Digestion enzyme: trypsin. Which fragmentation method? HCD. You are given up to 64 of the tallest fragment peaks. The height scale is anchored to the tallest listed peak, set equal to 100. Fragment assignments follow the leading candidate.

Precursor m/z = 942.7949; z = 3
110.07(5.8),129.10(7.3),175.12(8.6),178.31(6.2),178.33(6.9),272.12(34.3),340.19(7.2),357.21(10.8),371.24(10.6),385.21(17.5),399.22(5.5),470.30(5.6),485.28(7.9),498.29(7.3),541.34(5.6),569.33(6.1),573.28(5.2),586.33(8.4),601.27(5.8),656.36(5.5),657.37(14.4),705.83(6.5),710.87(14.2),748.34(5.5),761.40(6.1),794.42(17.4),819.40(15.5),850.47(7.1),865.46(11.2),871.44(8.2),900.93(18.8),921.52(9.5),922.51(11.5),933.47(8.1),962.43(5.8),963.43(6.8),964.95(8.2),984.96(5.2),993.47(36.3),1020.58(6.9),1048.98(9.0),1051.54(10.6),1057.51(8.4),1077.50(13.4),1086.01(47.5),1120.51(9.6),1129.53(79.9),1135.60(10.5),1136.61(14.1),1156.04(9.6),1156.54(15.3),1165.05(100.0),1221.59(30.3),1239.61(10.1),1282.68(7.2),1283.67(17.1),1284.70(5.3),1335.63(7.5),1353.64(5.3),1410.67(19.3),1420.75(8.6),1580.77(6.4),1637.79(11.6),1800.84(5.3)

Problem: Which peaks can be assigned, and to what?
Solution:
175.12 y1
371.24 y3
485.28 y4
586.33 y5
657.37 y6
794.42 y7
865.46 y8
1051.54 y9
1239.61 y11
1353.64 y12
1410.67 y13
705.83 y13^2
1580.77 y15
1637.79 y16
819.40 y16^2
1800.84 y17
900.93 y17^2
964.95 y18^2
993.47 y19^2
1057.51 y20^2
1086.01 y21^2
1129.53 y22^2
1165.05 y23^2
1221.59 y24^2
1335.63 y26^2
272.12 b3
385.21 b4
498.29 b5
569.33 b6
656.36 b7
984.96 y19-NH3^2
1048.98 y20-NH3^2
1077.50 y21-NH3^2
1120.51 y22-H2O^2
1156.04 y23-H2O^2
1156.54 y23-NH3^2
129.10 a2
357.21 a4
110.07 immonium H

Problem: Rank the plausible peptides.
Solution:
1) GVDLLASGQGQYGGLGNGMWAHATNPVR, 99%
Likely also present: AAGYTHFDVAFTSVLQR (2+), giving b6 601.27, y7 850.47, y8 921.52, b9 962.43, y9 1020.58, y10 1135.60, y11 1282.68